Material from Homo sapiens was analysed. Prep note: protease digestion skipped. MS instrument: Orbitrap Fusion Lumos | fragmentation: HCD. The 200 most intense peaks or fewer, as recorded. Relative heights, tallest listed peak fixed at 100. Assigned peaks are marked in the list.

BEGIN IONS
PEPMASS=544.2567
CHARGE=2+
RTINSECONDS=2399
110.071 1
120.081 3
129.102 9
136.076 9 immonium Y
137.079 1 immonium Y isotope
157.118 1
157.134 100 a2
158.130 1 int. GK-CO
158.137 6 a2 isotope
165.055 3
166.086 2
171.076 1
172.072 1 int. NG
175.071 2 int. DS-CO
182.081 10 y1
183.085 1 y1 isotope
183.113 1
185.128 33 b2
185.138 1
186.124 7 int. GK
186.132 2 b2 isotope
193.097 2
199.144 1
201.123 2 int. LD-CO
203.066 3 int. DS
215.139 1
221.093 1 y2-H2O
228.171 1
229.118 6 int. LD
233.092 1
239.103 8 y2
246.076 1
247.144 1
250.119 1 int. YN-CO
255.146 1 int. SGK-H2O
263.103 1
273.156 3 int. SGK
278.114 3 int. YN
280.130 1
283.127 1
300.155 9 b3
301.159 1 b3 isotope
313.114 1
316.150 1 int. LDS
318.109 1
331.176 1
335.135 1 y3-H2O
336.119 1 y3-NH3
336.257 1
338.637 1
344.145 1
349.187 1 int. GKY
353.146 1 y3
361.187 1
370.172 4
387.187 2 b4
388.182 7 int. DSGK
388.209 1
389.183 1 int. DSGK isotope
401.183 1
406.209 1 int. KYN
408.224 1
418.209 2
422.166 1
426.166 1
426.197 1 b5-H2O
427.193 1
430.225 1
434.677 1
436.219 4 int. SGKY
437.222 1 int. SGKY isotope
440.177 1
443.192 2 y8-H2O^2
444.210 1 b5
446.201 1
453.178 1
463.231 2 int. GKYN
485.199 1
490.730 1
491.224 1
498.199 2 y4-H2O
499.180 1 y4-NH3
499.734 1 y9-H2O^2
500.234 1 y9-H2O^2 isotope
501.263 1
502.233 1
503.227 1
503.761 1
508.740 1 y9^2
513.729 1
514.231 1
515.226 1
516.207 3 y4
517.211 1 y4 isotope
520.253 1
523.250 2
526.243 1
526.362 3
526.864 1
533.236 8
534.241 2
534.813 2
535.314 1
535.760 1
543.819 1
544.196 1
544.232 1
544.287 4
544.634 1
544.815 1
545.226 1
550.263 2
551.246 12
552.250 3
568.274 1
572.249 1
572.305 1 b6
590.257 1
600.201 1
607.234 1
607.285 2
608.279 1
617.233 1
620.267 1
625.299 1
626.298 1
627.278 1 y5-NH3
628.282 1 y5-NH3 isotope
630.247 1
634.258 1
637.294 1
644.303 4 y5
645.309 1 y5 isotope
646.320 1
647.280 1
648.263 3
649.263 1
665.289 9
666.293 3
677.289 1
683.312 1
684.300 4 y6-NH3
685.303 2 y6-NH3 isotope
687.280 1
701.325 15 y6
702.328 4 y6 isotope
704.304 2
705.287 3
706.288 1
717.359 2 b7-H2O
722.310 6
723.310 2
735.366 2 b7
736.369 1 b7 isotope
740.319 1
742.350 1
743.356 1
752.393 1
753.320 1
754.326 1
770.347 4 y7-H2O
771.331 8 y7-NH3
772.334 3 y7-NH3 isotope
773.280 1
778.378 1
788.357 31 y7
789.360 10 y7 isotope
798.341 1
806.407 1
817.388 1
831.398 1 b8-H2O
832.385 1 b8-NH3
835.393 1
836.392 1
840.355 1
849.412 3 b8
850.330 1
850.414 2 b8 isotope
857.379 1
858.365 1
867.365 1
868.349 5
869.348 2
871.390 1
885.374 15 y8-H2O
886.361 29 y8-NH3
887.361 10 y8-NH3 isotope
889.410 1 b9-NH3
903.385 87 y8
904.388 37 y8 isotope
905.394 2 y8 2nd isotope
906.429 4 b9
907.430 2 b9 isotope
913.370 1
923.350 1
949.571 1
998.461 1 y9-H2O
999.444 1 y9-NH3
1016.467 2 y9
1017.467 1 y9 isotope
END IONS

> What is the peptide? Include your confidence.
ALDSGKYNGY (prob. 99%)

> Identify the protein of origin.
Tyrosine aminotransferase (TAT, P17735), residues 100 to 109.

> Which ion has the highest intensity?
For m/z 157.134, the assignment is a2: the first 2 residues (AL), charge 1+, minus CO.

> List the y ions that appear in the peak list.
y1, y2, y3, y4, y5, y6, y7, y8 and y9.